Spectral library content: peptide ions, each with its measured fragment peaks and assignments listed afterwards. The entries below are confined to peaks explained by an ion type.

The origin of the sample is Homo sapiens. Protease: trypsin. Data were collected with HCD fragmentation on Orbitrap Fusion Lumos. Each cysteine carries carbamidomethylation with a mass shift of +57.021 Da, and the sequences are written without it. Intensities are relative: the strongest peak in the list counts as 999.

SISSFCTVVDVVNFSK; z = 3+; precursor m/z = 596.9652
120.0807, 127 imm. F / 133.0431, 47 imm. C(cam) / 147.1126, 31 y1 / 173.1284, 999 a2 / 187.1077, 84 internal VD-CO / 201.1233, 281 b2 / 214.1185, 36 internal VN / 215.1025, 112 internal VD / 234.1446, 88 y2 / 288.1551, 36 b3
308.1061, 31 internal FC / 314.1707, 70 internal VVD / 357.1760, 45 b4-H2O / 381.2130, 128 y3 / 428.2139, 53 internal DVVN / 460.2520, 136 internal VVNF / 478.2290, 45 y4-NH3 / 482.1703, 37 internal SSFC / 495.2562, 282 y4 / 504.2451, 97 b5-H2O
522.2545, 31 b5 / 594.3247, 405 y5 / 664.2759, 111 b6-H2O / 682.2854, 61 b6 / 693.3931, 285 y6 / 765.3239, 110 b7-H2O / 783.3336, 36 b7 / 791.3989, 33 y7-NH3 / 808.4201, 746 y7 / 864.3931, 38 b8-H2O
907.4887, 744 y8 / 1006.5573, 123 y9 / 1107.6051, 107 y10 / 1267.6349, 37 y11
Est. probability: 99%

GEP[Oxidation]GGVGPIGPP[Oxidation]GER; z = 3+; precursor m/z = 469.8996
127.0866, 156 internal GP-CO / 143.0816, 30 internal P[Oxidation]G-CO / 155.0815, 120 internal GP / 158.0925, 27 y1-NH3 / 159.0764, 248 a2 / 171.0765, 90 internal P[Oxidation]G / 175.1190, 87 y1 / 187.0714, 176 b2 / 228.0978, 179 internal P[Oxidation]GG / 237.6189, 43 y4(2+)
268.1655, 26 internal GPI / 286.1452, 331 y5(2+) / 300.1193, 32 b3 / 314.6559, 54 y6(2+) / 325.1872, 23 internal GPIG / 327.1662, 153 internal P[Oxidation]GGV / 361.1826, 40 y3 / 384.1878, 552 internal P[Oxidation]GGVG / 419.7247, 31 y8(2+) / 448.2356, 27 y9(2+)
457.2041, 41 y4-NH3 / 474.2309, 821 y4 / 481.2408, 267 internal P[Oxidation]GGVGP / 513.2304, 28 b6 / 552.2376, 24 b7-H2O / 553.2766, 26 y5-H2O / 554.2550, 24 y5-NH3 / 570.2523, 163 b7 / 571.2850, 569 y5 / 611.3155, 44 y13(2+)
611.8169, 50 y13(2+)+i / 628.3055, 999 y6 / 741.3903, 128 y7 / 838.4427, 153 y8 / 895.4641, 258 y9
Est. probability: 90%

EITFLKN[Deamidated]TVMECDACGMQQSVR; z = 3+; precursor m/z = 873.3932
120.0807, 420 imm. F / 133.0429, 227 imm. C(cam) / 175.1187, 416 y1 / 201.1228, 94 internal TV / 215.1389, 297 a2 / 243.1333, 137 b2 / 262.0849, 100 internal EC-CO / 274.1875, 113 y2 / 276.0642, 105 internal CD / 290.0799, 248 internal EC
326.1702, 123 b3-H2O / 347.1011, 85 internal CDA / 361.2189, 275 y3 / 444.2446, 79 internal KN[Deamidated]TV / 473.2395, 161 b4-H2O / 483.2190, 126 y8(2+) / 489.2784, 239 y4 / 491.2518, 108 b4 / 600.3098, 83 y5-NH3 / 617.3364, 387 y5
748.3765, 199 y6 / 788.3745, 102 y7-NH3 / 805.3973, 999 y7 / 965.4281, 768 y8 / 1036.4648, 340 y9 / 1047.5748, 175 b9 / 1151.4941, 334 y10 / 1188.5243, 115 y20(2+) / 1307.6534, 93 b11 / 1311.5259, 208 y11
1440.5646, 85 y12
Est. probability: 90%

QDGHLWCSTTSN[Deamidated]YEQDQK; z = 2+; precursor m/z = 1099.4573
129.1022, 175 y1-H2O / 147.1128, 149 y1 / 257.1603, 431 y2-H2O / 258.1444, 691 y2-NH3 / 275.1709, 748 y2 / 390.1978, 446 y3 / 421.1459, 764 b4-NH3 / 438.1719, 123 b4 / 501.2286, 164 y4-NH3 / 518.2556, 193 y4
533.2473, 133 b5-H2O / 534.2305, 611 b5-NH3 / 551.2563, 223 b5 / 647.3004, 205 y5 / 720.3083, 310 b6-NH3 / 737.3383, 192 b6 / 810.3627, 517 y6 / 880.3420, 223 b7-NH3 / 925.3909, 344 y7 / 977.9170, 130 y16(2+)
978.4122, 200 y16(2+)+i / 1012.4230, 211 y8 / 1090.4534, 433 prec-H2O(2+) / 1090.9464, 999 prec-NH3(2+) / 1113.4664, 164 y9 / 1214.5249, 189 y10 / 1301.5466, 196 y11 / 1370.5466, 157 b12-H2O / 1371.5209, 223 b12-NH3 / 1461.5796, 227 y12
1647.6564, 242 y13 / 1663.6331, 119 b14-NH3 / 1906.7175, 187 b16-NH3
Est. probability: 99%